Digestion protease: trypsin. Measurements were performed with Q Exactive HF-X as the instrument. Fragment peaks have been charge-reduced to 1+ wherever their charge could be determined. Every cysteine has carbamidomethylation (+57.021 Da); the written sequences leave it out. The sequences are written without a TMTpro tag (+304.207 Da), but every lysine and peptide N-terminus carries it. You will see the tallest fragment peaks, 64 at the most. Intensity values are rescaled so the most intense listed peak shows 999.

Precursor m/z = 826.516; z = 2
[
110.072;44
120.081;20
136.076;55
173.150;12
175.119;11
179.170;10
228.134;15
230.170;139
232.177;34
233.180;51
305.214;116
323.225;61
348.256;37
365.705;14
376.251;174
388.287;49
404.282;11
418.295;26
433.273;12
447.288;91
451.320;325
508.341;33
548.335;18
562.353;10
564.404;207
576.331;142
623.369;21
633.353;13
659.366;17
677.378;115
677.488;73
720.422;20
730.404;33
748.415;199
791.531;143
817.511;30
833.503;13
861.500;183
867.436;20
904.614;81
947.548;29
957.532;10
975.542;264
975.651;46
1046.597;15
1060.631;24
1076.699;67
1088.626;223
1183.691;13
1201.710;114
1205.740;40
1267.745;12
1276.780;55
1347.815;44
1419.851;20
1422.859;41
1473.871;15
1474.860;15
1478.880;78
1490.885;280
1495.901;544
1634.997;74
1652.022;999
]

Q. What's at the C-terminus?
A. Lysine (K)

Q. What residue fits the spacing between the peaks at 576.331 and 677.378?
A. Observed 101.047, residue mass 101.048, matched to threonine (T).

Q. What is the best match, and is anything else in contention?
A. AAETALNILK (99%)

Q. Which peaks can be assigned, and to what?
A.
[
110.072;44 [?]
120.081;20 [?]
136.076;55 [?]
173.150;12 [?]
175.119;11 [?]
179.170;10 [?]
228.134;15 [LN internal]
230.170;139 [?]
232.177;34 [?]
233.180;51 [?]
305.214;116 [tag ion]
323.225;61 [?]
348.256;37 [a1+]
365.705;14 [?]
376.251;174 [b1+]
388.287;49 [?]
404.282;11 [?]
418.295;26 [?]
433.273;12 [?]
447.288;91 [b2+]
451.320;325 [y1+]
508.341;33 [?]
548.335;18 [a3+]
562.353;10 [?]
564.404;207 [y2+]
576.331;142 [b3+]
623.369;21 [?]
633.353;13 [?]
659.366;17 [b4-H2O+]
677.378;115 [b4+]
677.488;73 [y3+]
720.422;20 [a5+]
730.404;33 [b5-H2O+]
748.415;199 [b5+]
791.531;143 [y4+]
817.511;30 [prec-H2O++]
833.503;13 [a6+]
861.500;183 [b6+]
867.436;20 [?]
904.614;81 [y5+]
947.548;29 [a7+]
957.532;10 [b7-H2O+]
975.542;264 [b7+]
975.651;46 [y6+]
1046.597;15 [?]
1060.631;24 [a8+]
1076.699;67 [y7+]
1088.626;223 [b8+]
1183.691;13 [b9-H2O+]
1201.710;114 [b9+]
1205.740;40 [y8+]
1267.745;12 [?]
1276.780;55 [y9+]
1347.815;44 [?]
1419.851;20 [?]
1422.859;41 [?]
1473.871;15 [?]
1474.860;15 [?]
1478.880;78 [?]
1490.885;280 [?]
1495.901;544 [?]
1634.997;74 [?]
1652.022;999 [prec+]
]

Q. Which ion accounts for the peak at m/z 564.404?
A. At m/z 564.404: y2+, corresponding to the last 2 residues (LK), charge 1+.